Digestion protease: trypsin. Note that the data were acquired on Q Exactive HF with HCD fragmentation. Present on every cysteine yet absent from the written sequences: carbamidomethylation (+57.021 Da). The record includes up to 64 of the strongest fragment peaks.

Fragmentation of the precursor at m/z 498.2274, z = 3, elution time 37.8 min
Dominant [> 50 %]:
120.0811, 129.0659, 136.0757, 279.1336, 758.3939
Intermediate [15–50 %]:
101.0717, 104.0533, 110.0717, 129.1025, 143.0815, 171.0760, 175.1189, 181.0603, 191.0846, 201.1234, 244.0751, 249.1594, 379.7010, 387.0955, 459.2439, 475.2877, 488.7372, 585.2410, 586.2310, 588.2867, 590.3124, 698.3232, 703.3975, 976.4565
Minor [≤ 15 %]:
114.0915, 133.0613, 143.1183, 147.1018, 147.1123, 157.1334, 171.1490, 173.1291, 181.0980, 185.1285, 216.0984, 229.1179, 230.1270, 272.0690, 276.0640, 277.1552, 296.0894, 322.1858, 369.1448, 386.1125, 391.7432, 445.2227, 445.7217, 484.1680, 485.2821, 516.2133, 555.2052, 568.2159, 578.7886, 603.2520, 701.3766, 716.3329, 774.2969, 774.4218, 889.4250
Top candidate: QCDLSMGLEHFR 0.99
Modifications: only the fixed ones
Formula: C62H97N19O20S2
Precursor mass error: +0.3 ppm
Matched intensity: 38%
Cleavages seen: 8 of 11
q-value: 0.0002
Peak labels: 120.0811 = imm F, 758.3939 = y6, 459.2439 = y3, 104.0533 = imm M, 588.2867 = y4, 101.0717 = a1, 175.1189 = y1, 110.0717 = imm H, 976.4565 = y8, 586.2310 = b5-H2O, 488.7372 = y8 2+, 387.0955 = b3-NH3, 379.7010 = y6 2+, 701.3766 = y5, 889.4250 = y7, 272.0690 = b2-NH3, 322.1858 = y2, 774.2969 = b7-H2O, 230.1270 = y3 2+, 386.1125 = b3-H2O, 445.2227 = y7 2+